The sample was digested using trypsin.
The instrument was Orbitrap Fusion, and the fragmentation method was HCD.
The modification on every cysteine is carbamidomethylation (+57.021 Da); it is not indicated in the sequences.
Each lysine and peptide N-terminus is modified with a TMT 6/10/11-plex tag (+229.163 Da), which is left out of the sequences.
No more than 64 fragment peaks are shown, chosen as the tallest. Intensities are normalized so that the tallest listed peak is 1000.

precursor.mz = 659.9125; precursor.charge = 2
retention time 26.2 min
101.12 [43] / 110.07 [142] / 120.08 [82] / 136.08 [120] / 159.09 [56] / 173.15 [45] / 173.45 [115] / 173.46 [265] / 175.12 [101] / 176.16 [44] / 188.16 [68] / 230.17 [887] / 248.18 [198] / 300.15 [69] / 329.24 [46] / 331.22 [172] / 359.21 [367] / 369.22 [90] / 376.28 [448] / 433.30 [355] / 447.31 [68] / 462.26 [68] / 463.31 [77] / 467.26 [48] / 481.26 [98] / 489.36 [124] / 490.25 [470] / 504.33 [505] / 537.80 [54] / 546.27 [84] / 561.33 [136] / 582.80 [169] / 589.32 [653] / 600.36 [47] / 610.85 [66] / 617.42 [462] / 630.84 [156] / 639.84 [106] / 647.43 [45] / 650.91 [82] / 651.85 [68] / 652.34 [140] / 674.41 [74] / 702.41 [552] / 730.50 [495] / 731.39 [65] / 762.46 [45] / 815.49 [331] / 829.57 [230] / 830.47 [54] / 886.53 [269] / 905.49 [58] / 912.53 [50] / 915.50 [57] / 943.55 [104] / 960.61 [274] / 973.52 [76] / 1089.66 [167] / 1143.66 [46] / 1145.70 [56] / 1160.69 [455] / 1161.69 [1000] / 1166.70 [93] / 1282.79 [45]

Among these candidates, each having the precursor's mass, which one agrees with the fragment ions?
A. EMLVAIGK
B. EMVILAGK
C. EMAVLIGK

Best fit: B

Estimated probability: 99%
Matched peaks:
intact tag 230.17
a1 331.22
b1 359.21
y1 376.28
y2 433.30
a2 462.26
b2 490.25
y3 504.33
a3 561.33
b3 589.32
y4 617.42
precursor-H2O++ 650.91
a4 674.41
b4 702.41
y5 730.50
b5 815.49
y6 829.57
b6 886.53
b7 943.55
y7 960.61